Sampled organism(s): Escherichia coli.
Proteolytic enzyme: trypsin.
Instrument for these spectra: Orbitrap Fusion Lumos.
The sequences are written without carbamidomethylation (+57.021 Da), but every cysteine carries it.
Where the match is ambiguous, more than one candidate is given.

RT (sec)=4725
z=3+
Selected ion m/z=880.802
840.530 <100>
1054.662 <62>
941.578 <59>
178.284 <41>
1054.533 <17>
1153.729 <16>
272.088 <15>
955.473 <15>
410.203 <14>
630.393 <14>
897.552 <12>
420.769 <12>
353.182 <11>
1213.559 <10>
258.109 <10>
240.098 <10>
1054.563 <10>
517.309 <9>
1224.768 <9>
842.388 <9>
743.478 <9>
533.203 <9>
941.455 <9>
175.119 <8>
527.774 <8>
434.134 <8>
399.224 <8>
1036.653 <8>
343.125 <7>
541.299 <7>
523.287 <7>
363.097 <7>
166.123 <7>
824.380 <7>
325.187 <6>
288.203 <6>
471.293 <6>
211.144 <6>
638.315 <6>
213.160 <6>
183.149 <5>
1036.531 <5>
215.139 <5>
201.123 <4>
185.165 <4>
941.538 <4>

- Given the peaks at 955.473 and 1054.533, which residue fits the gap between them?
  Taking the difference yields 99.060, in agreement with valine (V), residue mass 99.068.

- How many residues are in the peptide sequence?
  The peptide has 24 residues.

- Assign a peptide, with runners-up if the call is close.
  EQLGLDGELVSDCAVLTPLIQTLR
Confidence: 99%

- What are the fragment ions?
    840.530 y7
  1054.662 y9
  941.578 y8
  1054.533 b10
  1153.729 y10
  955.473 b9
  410.203 b4-H2O
  630.393 y5
  420.769 y7²⁺
  353.182 b3-H2O
  258.109 b2
  240.098 b2-H2O
  517.309 y4
  1224.768 y11
  842.388 b8
  743.478 y6
  175.119 y1
  434.134 SDCA internal
  399.224 LGLD internal
  1036.653 y9-H2O
  541.299 b5
  523.287 b5-H2O
  363.097 SDC internal
  824.380 b8-H2O
  288.203 y2
  471.293 y8²⁺
  211.144 PL internal
  638.315 b6-H2O
  213.160 LV internal
  183.149 PL-CO internal
  1036.531 b10-H2O
  215.139 LT internal
  185.165 LV-CO internal

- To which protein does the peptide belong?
  Carbamoyl dehydratase HypE (hypE, P24193), residues 188 to 211.

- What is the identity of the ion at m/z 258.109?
  m/z: 258.109 | Ion: b2 | Description: the first 2 residues (EQ), charge 1+